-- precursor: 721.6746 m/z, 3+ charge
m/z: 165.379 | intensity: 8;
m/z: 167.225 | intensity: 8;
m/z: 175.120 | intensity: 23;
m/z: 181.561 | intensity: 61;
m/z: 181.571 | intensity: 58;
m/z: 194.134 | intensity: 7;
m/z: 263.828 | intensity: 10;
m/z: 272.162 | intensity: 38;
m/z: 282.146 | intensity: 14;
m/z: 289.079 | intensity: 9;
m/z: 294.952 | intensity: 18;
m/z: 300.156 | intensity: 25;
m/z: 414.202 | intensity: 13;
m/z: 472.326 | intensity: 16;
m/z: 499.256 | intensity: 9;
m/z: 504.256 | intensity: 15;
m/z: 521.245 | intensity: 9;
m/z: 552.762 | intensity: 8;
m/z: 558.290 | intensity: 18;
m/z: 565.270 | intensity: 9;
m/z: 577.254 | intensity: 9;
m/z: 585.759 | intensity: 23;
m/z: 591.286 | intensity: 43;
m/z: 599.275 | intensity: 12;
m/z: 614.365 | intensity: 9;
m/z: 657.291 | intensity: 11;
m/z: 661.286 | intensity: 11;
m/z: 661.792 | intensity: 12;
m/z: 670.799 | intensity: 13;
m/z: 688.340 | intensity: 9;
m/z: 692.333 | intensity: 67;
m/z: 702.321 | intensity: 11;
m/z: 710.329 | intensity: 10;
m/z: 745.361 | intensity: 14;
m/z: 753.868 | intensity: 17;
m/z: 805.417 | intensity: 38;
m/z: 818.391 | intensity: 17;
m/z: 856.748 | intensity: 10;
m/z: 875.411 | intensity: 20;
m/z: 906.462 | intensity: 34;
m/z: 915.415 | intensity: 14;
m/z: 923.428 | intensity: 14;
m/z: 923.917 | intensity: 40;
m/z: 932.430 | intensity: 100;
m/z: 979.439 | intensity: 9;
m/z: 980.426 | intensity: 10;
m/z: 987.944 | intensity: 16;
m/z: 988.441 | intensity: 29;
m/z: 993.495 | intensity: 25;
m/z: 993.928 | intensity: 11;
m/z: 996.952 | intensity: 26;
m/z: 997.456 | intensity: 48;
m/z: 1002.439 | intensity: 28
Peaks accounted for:
175.120 → y1
504.256 → y4
591.286 → y5
692.333 → y6
805.417 → y7
906.462 → y8
993.495 → y9
753.868 → y13++
818.391 → y14++
875.411 → y15++
932.430 → y16++
996.952 → y17++
300.156 → b2
414.202 → b3
657.291 → b5
521.245 → b8++
585.759 → b9++
552.762 → y10-H2O++
688.340 → y12-NH3++
745.361 → y13-NH3++
923.428 → y16-H2O++
923.917 → y16-NH3++
987.944 → y17-H2O++
988.441 → y17-NH3++
282.146 → b2-H2O
577.254 → b9-NH3++
670.799 → b11-H2O++
272.162 → a2
997.456 → y17++ isotope
Call: K[Acetyl]ENNENRNESTLTSNNTR, good
Mods: acetylation on K1; Calculated monoisotopic mass: 2161.9948 Da; Mass error: +3.3 ppm; Intensity explained: 67%; Bonds covered: 13 of 17; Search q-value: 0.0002; Protein: Phosphatidylinositol 4-kinase PIK1 (PIK1, P39104); Protein positions: 561-578; Protein's organism: Saccharomyces cerevisiae

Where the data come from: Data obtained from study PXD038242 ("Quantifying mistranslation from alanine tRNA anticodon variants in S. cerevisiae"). The sample originates from Saccharomyces cerevisiae. The peptides come from proteins digested with trypsin. Data were collected with HCD fragmentation on Orbitrap Eclipse.